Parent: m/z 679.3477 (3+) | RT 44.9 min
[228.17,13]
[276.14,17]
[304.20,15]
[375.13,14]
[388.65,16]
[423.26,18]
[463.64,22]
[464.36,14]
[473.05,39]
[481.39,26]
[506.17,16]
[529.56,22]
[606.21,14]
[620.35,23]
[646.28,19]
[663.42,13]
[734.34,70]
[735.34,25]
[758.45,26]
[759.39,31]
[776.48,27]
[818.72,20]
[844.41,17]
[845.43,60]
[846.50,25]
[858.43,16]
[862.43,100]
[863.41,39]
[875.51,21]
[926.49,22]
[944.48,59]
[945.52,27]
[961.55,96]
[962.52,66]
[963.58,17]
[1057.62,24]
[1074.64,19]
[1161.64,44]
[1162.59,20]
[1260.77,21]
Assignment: YGTVANGIVSIVQNNTEEK
How sure: 0.99
Alternative assignments: none close
Modified residues: none; Chemical formula: C87H142N24O32; Calculated monoisotopic mass: 2035.0222 Da; Precursor mass error: -0.5 ppm; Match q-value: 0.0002; Protein: Sulfatase (Ccel_3207, B8I0U1); Residues: 205-223; Organism: Ruminiclostridium cellulolyticum; Measured neutral mass: 2035.021 Da
Ions assigned: 276.14 [y2], 304.20 [b3-H2O], 473.05 [b10-H2O^2+], 481.39 [y8^2+], 506.17 [y4], 529.56 [b11-H2O^2+ or y9-NH3^2+], 606.21 [b6], 620.35 [y5], 646.28 [b7-NH3], 663.42 [b7], 734.34 [y6], 735.34 [y6 isotope], 758.45 [b8-H2O], 759.39 [b8-NH3], 776.48 [b8], 844.41 [y7-H2O], 845.43 [y7-NH3], 846.50 [y7-NH3 isotope], 858.43 [y16^2+ or b9-NH3], 862.43 [y7], 863.41 [y7 isotope], 875.51 [b9], 944.48 [y8-NH3 or b10-H2O], 961.55 [y8], 1057.62 [b11-H2O or y9-NH3], 1074.64 [y9], 1161.64 [y10], 1162.59 [y10 isotope], 1260.77 [y11]

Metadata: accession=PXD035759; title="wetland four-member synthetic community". A four-species synthetic wetland community (cellulolytic fermenter, sulfate reducer, hydrogenotrophic and acetoclastic methanogens) was grown on cellulose for 7 days, with or without daily sulfate addition, to study cross-feeding and the response to sulfate intrusion. Cell pellets lysed in SDS/DTT buffer at 60 °C, TCA/acetone precipitation, filter-aided sample preparation with Trypsin/LysC digestion; 2D-LC-MS/MS, label-free, on an Orbitrap instrument. Conditions of this sample: organism: Ruminiclostridium cellulolyticum + Desulfovibrio vulgaris + Methanospirillum hungatei + Methanosaeta concilii; strain: H10 + Hildenborough + JF-1 + GP6; material: cells (quad-culture cell pellet); medium: modified VM medium with 10 g/L cellulose. The protease used was trypsin. Instrument: LTQ Orbitrap Elite, HCD. Low-resolution MS/MS; allow 0.5 m/z on fragment masses.